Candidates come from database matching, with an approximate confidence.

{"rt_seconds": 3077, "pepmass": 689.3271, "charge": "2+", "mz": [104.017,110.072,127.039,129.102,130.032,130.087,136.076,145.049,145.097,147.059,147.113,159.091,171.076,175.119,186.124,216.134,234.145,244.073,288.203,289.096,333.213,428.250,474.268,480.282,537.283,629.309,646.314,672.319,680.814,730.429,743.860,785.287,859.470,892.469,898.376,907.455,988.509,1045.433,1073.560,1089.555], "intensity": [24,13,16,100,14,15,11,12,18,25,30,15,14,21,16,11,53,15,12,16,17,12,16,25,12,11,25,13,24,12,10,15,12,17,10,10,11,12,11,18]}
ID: C(pam)NTEEHIFVSK, probability 75%
Measured neutral mass: 1376.640 Da
Fragment annotation: 129.10 (y1-H2O), 234.15 (y2), 147.11 (y1), 147.06 (a1), 480.28 (y4), 680.81 (precursor-NH3²⁺), 1089.56 (y9), 333.21 (y3), 289.10 (b2), 130.09 (y1-NH3), 785.29 (b6), 110.07 (imm(H)), 730.43 (y6), 1045.43 (b8), 859.47 (y7), 216.13 (y2-H2O), 988.51 (y8), 898.38 (b7)

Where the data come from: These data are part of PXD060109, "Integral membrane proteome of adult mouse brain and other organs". Sample source (organism): Mus musculus. Experimental condition: genotype: wild type; material: lung; extract: integral membrane fraction (carbonate-extracted); time: adult. The enzyme used for digestion was trypsin.